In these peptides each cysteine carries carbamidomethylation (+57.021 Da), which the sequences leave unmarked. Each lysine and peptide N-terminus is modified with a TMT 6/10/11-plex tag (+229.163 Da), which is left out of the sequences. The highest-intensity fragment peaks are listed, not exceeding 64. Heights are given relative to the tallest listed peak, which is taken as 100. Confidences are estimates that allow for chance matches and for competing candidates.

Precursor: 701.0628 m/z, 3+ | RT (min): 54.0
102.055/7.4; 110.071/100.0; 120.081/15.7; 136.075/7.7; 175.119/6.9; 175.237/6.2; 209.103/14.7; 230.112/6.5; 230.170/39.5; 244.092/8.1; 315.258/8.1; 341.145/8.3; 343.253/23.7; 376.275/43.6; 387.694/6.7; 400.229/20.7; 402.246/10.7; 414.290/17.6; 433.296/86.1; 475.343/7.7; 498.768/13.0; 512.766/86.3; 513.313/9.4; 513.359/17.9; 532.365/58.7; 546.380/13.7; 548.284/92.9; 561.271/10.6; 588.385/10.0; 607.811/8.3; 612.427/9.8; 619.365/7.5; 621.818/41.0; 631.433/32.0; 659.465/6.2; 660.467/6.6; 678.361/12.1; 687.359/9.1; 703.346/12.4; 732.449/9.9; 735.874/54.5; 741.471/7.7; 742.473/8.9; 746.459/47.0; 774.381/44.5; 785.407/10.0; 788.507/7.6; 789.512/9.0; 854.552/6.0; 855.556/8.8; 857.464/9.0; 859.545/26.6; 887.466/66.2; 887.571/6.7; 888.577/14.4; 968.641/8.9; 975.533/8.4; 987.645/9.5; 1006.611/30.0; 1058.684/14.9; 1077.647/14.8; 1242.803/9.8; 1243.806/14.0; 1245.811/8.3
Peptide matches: {"TDDAAALHAFLDVVGK": 0.99}
PTMs: only the fixed ones
Theoretical neutral mass: 2100.1621 Da
Error: +2.1 ppm
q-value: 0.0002
Observed mass: 2100.167 Da
Order not shown by the fragments: T1-D3
Ions assigned:
376.28,y_1
433.30,y_2
532.37,y_3
631.43,y_4
746.46,y_5
859.55,y_6
1006.61,y_7
1077.65,y_8
561.27,b_3
703.35,b_5
774.38,b_6
887.47,b_7
512.77,b_8++
548.28,b_9++
621.82,b_10++
678.36,b_11++
735.87,b_12++
785.41,b_13++
209.10,internal-HA
110.07,H immonium
120.08,F immonium
230.17,whole tag
Probably co-isolated: LAVVEILGK, 2+, precursor 700.47. Ions: b_2 414.29, b_3 513.36, y_3 546.38, b_4 612.43, y_4 659.47, b_5 741.47, y_5 788.51, b_6 854.55, y_6 887.57

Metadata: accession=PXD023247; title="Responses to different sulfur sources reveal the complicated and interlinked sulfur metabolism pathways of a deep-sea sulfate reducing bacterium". Sample from Oceanidesulfovibrio marinus. The sample: run type: fraction series; strain: CS1; material: cells. The protease here was trypsin. The spectra come from Q Exactive Plus, and fragmentation was by HCD.